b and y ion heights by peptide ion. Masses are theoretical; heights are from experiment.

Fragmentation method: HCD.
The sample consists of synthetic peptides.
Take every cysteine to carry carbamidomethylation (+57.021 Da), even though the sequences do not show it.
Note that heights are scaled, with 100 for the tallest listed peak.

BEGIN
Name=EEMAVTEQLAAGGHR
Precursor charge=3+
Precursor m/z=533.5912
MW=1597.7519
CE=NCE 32
m/z 1039.528 intensidad 16 "y10"
m/z 938.480 intensidad 19 "y9"
m/z 809.438 intensidad 37 "y8"
m/z 681.379 intensidad 51 "y7"
m/z 670.841 intensidad 12 "y13(2+)"
m/z 605.320 intensidad 20 "y12(2+)"
m/z 569.802 intensidad 21 "y11(2+)"
m/z 568.295 intensidad 100 "y6"
m/z 560.238 intensidad 9 "b5"
m/z 520.268 intensidad 37 "y10(2+)"
m/z 497.258 intensidad 67 "y5"
m/z 426.221 intensidad 45 "y4"
m/z 369.199 intensidad 12 "y3"
m/z 284.651 intensidad 10 "y6(2+)"
m/z 259.092 intensidad 16 "b2"
m/z 249.133 intensidad 10 "y5(2+)"
m/z 175.119 intensidad 33 "y1"
END

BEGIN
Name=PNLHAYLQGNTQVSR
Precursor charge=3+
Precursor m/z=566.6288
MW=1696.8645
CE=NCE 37
m/z 1002.533 intensidad 10 "y9"
m/z 889.449 intensidad 26 "y8"
m/z 809.430 intensidad 24 "b7"
m/z 762.384 intensidad 44 "b14(2+)"
m/z 761.390 intensidad 100 "y7"
m/z 704.369 intensidad 20 "y6"
m/z 696.346 intensidad 56 "b6"
m/z 687.350 intensidad 12 "y12(2+)"
m/z 590.326 intensidad 41 "y5"
m/z 533.283 intensidad 75 "b5"
m/z 489.278 intensidad 36 "y4"
m/z 469.248 intensidad 8 "b8(2+)"
m/z 462.246 intensidad 36 "b4"
m/z 405.219 intensidad 10 "b7(2+)"
m/z 361.219 intensidad 46 "y3"
m/z 348.677 intensidad 25 "b6(2+)"
m/z 325.187 intensidad 21 "b3"
m/z 267.145 intensidad 19 "b5(2+)"
m/z 262.151 intensidad 35 "y2"
m/z 231.627 intensidad 20 "b4(2+)"
m/z 212.103 intensidad 37 "b2"
m/z 175.119 intensidad 68 "y1"
END

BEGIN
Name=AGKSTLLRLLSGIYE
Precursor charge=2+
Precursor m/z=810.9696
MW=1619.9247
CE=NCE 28
m/z 1364.778 intensidad 27 "y12"
m/z 1310.815 intensidad 48 "b13"
m/z 1277.746 intensidad 18 "y11"
m/z 1197.731 intensidad 19 "b12"
m/z 1176.699 intensidad 13 "y10"
m/z 1140.710 intensidad 10 "b11"
m/z 1063.615 intensidad 9 "y9"
m/z 1053.678 intensidad 43 "b10"
m/z 950.531 intensidad 14 "y8"
m/z 940.594 intensidad 11 "b9"
m/z 827.510 intensidad 8 "b8"
m/z 746.940 intensidad 18 "y13(2+)"
m/z 737.443 intensidad 51 "b14(2+)"
m/z 655.911 intensidad 100 "b13(2+)"
m/z 599.369 intensidad 47 "b12(2+)"
m/z 568.261 intensidad 12 "y5"
m/z 344.193 intensidad 14 "b4"
m/z 311.124 intensidad 95 "y2"
m/z 257.161 intensidad 8 "b3"
m/z 148.060 intensidad 53 "y1"
END

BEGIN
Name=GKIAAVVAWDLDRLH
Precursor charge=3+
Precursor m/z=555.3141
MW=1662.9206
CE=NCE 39
m/z 1294.690 intensidad 2 "y11"
m/z 1223.653 intensidad 5 "y10"
m/z 1124.585 intensidad 24 "y9"
m/z 1025.516 intensidad 54 "y8"
m/z 954.479 intensidad 47 "y7"
m/z 768.400 intensidad 63 "y6"
m/z 710.456 intensidad 4 "b8"
m/z 653.373 intensidad 55 "y5"
m/z 639.419 intensidad 8 "b7"
m/z 562.796 intensidad 4 "y9(2+)"
m/z 540.350 intensidad 19 "b6"
m/z 540.289 intensidad 17 "y4"
m/z 513.262 intensidad 5 "y8(2+)"
m/z 477.743 intensidad 7 "y7(2+)"
m/z 441.282 intensidad 10 "b5"
m/z 425.262 intensidad 31 "y3"
m/z 370.245 intensidad 10 "b4"
m/z 327.190 intensidad 6 "y5(2+)"
m/z 299.208 intensidad 21 "b3"
m/z 269.161 intensidad 10 "y2"
m/z 213.135 intensidad 2 "y3(2+)"
m/z 186.124 intensidad 72 "b2"
m/z 156.077 intensidad 100 "y1"
END

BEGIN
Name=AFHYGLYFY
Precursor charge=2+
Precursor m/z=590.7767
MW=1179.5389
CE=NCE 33
m/z 999.472 intensidad 14 "b8"
m/z 852.404 intensidad 84 "b7"
m/z 689.341 intensidad 100 "b6"
m/z 576.257 intensidad 40 "b5"
m/z 519.235 intensidad 21 "b4"
m/z 356.172 intensidad 47 "b3"
m/z 329.150 intensidad 62 "y2"
m/z 182.081 intensidad 93 "y1"
END